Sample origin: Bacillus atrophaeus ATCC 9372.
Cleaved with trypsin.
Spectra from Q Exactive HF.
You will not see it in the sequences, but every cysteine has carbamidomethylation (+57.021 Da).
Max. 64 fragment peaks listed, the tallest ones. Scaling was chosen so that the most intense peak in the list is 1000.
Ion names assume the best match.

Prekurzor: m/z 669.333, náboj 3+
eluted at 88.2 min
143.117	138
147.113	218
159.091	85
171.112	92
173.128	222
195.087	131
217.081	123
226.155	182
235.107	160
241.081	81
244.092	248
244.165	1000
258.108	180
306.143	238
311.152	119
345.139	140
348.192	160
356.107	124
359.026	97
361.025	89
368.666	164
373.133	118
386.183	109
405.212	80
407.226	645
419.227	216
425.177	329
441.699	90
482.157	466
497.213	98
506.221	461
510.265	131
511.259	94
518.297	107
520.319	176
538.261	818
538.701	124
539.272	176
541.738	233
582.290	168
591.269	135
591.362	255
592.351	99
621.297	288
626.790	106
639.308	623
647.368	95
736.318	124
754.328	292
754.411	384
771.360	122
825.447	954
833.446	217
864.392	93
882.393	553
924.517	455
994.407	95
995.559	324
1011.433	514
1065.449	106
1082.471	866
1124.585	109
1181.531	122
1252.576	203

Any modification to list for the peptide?
No modification to report.

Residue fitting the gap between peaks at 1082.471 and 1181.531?
For a gap of 99.060, the match is valine (V), with residue mass 99.068.

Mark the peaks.
y2 244.165 | y7 825.447 | b10 1082.471 | b5 538.261 | y3 407.226 | b6 639.308 | b8 882.393 | b9 1011.433 | b9++ 506.221 | y8 924.517 | y6 754.411 | b4 425.177 | y9 995.559 | b7 754.328 | b6-H2O 621.297 | internal DQ 244.092 | internal AYA 306.143 | b10++ 541.738 | y1 147.113 | internal AYAL 419.227 | b12 1252.576 | y2-H2O 226.155 | internal QE 258.108 | b7-H2O++ 368.666 | internal AY 235.107 | internal YAL 348.192 | internal TDQ 345.139 | internal AV-CO 143.117 | b11++ 591.269 | b2 195.087 | a5 510.265 | b7-H2O 736.318 | internal TD 217.081 | b11 1181.531 | b6-H2O++ 311.152 | internal DQE 373.133 | y10 1124.585 | b10-NH3 1065.449 | b12++ 626.790 | b9-H2O++ 497.213 | b9-NH3 994.407 | internal AV 171.112 | b8++ 441.699 | internal AVAY 405.212

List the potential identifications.
1) HGTEITDQEAVAYALYPK (0.99)